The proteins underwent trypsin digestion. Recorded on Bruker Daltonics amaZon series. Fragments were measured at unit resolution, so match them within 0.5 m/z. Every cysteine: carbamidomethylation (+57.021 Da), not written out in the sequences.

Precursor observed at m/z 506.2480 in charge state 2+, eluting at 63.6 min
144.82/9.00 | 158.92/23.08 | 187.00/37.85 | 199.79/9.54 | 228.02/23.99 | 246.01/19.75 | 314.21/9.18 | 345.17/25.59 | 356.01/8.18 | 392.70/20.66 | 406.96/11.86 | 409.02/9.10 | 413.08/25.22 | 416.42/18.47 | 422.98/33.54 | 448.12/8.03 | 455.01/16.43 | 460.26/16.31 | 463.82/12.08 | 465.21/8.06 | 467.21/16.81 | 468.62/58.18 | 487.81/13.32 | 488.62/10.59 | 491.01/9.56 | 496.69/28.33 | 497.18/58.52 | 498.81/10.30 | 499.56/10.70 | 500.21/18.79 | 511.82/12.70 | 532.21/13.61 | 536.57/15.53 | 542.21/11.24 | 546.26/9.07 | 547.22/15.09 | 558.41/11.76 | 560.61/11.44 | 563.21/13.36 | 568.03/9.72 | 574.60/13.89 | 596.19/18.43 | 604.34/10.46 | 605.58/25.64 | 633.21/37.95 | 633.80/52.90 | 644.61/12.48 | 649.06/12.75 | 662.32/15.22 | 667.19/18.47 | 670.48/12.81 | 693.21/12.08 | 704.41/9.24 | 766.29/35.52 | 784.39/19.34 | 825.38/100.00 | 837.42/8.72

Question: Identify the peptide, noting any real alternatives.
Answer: SVYDMAVAR 99%

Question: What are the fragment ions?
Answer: {"825.38": "y7", "497.18": "parent-H2O^2", "187.00": "b2", "766.29": "b7", "345.17": "y3", "246.01": "y2", "667.19": "b6", "596.19": "b5", "662.32": "y6", "547.22": "y5", "837.42": "b8", "465.21": "b4"}